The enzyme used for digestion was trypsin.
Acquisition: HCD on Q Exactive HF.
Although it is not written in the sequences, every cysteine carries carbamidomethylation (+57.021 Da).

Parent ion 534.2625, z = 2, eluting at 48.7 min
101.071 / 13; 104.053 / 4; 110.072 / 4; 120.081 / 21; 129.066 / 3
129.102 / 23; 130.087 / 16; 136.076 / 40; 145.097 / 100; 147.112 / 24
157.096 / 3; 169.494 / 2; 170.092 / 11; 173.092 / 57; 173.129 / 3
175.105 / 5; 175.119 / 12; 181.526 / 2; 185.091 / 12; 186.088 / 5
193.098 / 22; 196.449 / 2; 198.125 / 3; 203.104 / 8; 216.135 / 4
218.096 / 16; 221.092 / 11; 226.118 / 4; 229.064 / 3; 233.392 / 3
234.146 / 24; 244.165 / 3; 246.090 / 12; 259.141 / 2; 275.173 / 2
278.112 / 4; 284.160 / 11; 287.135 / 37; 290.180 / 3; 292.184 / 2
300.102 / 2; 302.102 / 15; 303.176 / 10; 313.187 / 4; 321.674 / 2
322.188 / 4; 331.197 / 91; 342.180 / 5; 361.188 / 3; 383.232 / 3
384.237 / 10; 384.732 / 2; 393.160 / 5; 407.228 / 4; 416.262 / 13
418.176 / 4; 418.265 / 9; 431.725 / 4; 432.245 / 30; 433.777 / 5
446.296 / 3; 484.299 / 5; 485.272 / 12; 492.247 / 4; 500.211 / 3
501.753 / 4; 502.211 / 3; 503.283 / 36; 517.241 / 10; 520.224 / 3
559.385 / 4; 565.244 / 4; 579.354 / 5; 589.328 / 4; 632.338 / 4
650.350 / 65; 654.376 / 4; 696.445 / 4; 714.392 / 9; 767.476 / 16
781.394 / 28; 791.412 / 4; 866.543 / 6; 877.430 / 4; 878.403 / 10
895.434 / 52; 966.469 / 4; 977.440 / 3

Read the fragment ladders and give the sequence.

Precursor neutral mass is 1066.510 Da (m/z 534.2625, charge state 2+).

Starting from water plus a proton (19.018), the y series reads from the C-terminus:
y1 147.112: +128.094 = K
y2 234.146: +87.034 = S
y3 331.197: +97.051 = P
y4 432.245: +101.048 = T
y5 503.283: +71.038 = A
y6 650.350: +147.067 = F
y7 781.394: +131.044 = M
y8 895.434: +114.040 = N
y9 966.469: +71.035 = A
Beyond the last y ion, up to the whole peptide (MH+): 101.05 = T

b-ion ladder, read starting at the N-terminus, from a single proton (1.007):
b2 173.092: +172.085 = a mass that would fit A + T
b3 287.135: +114.043 = N
b4 418.176: +131.041 = M
b5 565.244: +147.068 = F

The match is the peptide TANMFATPSK. Its calculated mass is 1066.512 Da.

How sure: 0.99
Fragment ions:
  145.097 a2
  331.197 y3
  650.350 y6
  173.092 b2
  895.434 y8
  287.135 b3
  503.283 y5
  432.245 y4
  781.394 y7
  234.146 y2
  147.112 y1
  129.102 y1-H2O
  120.081 imm F
  130.087 y1-NH3
  218.096 int. NM-CO
  246.090 int. NM
  185.091 int. PS
  485.272 y5-H2O
  878.403 y8-NH3
  186.088 int. AN
  393.160 int. NMF
  216.135 y2-H2O
  877.430 y8-H2O
  632.338 y6-H2O
  966.469 y9
  565.244 b5
  313.187 y3-H2O
  418.176 b4
  104.053 imm M
  157.096 int. PS-CO
  259.141 a3
Another precursor seems to contribute: TTVAHILVSK (2+, m/z 534.82): b2 203.104, y4 446.296, y5 559.385, y6 696.445, y7 767.476, y8 866.543